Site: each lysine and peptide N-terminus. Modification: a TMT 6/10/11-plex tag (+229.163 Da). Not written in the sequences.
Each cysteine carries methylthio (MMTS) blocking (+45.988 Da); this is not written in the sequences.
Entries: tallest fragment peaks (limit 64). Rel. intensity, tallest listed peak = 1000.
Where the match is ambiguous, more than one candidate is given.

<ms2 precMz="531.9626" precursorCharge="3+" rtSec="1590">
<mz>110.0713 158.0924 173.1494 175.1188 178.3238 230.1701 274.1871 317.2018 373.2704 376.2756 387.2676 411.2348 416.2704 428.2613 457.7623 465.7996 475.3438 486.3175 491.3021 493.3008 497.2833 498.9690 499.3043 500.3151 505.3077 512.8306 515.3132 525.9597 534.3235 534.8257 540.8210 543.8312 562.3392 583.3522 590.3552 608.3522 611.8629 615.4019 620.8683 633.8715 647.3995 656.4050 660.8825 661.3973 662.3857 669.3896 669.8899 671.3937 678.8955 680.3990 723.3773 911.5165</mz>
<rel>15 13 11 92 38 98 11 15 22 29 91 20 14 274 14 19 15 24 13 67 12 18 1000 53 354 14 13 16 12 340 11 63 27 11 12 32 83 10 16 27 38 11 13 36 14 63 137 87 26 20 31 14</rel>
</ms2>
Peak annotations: 158.0924 [y1-NH3], 175.1188 [y1], 230.1701 [tag ion], 274.1871 [y2], 317.2018 [b1], 387.2676 [b3(2+)], 411.2348 [y4-NH3], 416.2704 [b2], 428.2613 [y4], 497.2833 [y5-H3PO4], 499.3043 [prec-H3PO4(3+)], 500.3151 [b5(2+)], 525.9597 [prec-H2O(3+)], 534.8257 [b6-H3PO4(2+)], 540.8210 [y8-H3PO4(2+)], 583.3522 [b7-H3PO4(2+)], 590.3552 [y9-H3PO4(2+)], 611.8629 [b8-H3PO4(2+)], 661.3973 [b9-H3PO4(2+)], 723.3773 [y7-H3PO4]
Top candidate: SVKPES(ph)PGVR (prob. 99%)
Formula: C61[13C]8H119N16[15N]2O22P
Calculated mass: 1592.8693 Da
Share of listed intensity explained: 64%
Cleavages seen: 7 of 9
Protein match: Mitogen-activated protein kinase kinase kinase 1 (Map3k1, P53349)
Location: 256-265
Taxon: Mus musculus
Residues whose order the peaks leave open: P4-E5, P7-G8

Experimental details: Species: Mus musculus. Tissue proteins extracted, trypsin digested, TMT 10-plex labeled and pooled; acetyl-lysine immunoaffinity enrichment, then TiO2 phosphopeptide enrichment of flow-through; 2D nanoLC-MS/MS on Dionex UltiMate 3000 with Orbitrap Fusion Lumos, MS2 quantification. Conditions of this sample: strain: C57BL/6J; material: quadriceps muscle; extract: TiO2 phosphopeptide enrichment (acetyl-lysine flow-through); sex: male; mixed groups: young, aged, aged + Corylin, pooled reference. Proteins were digested with trypsin. The instrument in this experiment was Orbitrap Fusion Lumos.